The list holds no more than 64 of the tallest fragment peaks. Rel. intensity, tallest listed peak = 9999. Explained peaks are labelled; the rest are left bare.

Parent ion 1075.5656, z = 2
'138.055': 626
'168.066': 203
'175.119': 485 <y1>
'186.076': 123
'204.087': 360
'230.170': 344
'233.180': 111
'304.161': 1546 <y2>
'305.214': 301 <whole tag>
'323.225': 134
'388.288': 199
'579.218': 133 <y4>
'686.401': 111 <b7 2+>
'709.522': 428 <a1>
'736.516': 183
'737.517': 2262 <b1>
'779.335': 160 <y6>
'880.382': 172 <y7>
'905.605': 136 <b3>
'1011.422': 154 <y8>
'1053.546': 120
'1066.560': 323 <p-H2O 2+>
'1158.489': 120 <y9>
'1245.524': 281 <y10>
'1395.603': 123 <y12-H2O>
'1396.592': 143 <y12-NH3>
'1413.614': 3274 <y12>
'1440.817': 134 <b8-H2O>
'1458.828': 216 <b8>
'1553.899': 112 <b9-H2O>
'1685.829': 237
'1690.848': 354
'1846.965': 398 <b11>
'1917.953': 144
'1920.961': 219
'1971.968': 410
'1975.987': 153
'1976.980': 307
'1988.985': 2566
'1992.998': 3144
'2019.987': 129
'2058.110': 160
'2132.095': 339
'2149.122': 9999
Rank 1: [+304.2071]-K[+304.2071]PASFMTSIC[+57.0215]DER
Chance of being right: 99%
Theoretical neutral mass: 2149.1157 Da
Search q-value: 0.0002
Protein: ATP-citrate synthase (Acly, P16638)
Protein's organism: Rattus norvegicus
Neutral mass: 2149.117 Da

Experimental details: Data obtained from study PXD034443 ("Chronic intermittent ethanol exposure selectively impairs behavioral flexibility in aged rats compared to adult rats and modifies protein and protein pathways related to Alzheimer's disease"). The specimen is from Rattus norvegicus. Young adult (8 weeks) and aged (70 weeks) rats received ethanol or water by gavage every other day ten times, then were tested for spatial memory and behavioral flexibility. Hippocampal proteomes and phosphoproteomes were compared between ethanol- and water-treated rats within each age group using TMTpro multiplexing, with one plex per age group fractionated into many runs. The sample: material: hippocampus; time: young adult (8 weeks old at start); tmt mix: ethanol gavage and water gavage rats; fraction: 12. The protein sample was treated with trypsin for digestion. Recorded on Q Exactive HF.